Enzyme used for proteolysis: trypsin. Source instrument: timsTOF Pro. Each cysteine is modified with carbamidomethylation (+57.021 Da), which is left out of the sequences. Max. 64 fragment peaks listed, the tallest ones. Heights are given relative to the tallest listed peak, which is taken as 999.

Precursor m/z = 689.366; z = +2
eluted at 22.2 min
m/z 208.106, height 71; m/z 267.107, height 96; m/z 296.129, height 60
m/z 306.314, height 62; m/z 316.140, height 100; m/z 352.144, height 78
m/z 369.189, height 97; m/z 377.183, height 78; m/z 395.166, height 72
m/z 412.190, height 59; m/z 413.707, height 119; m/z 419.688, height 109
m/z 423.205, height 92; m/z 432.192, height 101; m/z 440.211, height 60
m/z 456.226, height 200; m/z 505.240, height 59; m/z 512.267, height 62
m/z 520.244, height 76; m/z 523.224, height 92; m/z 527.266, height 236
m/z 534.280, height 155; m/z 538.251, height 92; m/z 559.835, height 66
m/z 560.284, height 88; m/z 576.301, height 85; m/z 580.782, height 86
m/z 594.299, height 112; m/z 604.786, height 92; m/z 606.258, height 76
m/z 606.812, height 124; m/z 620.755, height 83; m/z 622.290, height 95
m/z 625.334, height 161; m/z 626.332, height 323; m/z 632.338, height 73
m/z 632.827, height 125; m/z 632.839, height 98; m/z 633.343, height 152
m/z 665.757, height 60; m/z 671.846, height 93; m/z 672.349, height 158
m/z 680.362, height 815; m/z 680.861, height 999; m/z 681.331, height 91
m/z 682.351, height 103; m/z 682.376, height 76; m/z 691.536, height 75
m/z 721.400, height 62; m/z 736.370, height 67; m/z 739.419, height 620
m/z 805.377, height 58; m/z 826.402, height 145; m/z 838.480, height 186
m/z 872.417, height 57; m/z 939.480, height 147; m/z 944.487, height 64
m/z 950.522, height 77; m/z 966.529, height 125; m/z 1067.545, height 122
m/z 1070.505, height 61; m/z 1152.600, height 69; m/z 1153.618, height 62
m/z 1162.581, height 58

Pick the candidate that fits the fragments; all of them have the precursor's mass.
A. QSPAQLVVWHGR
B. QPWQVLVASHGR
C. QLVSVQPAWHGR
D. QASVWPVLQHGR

Candidate B.

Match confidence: 99%
Annotated peaks:
| m/z | ion |
|---|---|
| 208.106 | b(2)-H2O |
| 369.189 | y(3) |
| 395.166 | b(3)-NH3 |
| 412.190 | b(3) |
| 456.226 | y(4) |
| 523.224 | b(4)-NH3 |
| 527.266 | y(5) |
| 622.290 | b(5)-NH3 |
| 625.334 | y(11)++ |
| 626.332 | y(6) |
| 680.362 | parent-H2O++ |
| 680.861 | parent-NH3++ |
| 721.400 | y(7)-H2O |
| 739.419 | y(7) |
| 838.480 | y(8) |
| 966.529 | y(9) |
| 1152.600 | y(10) |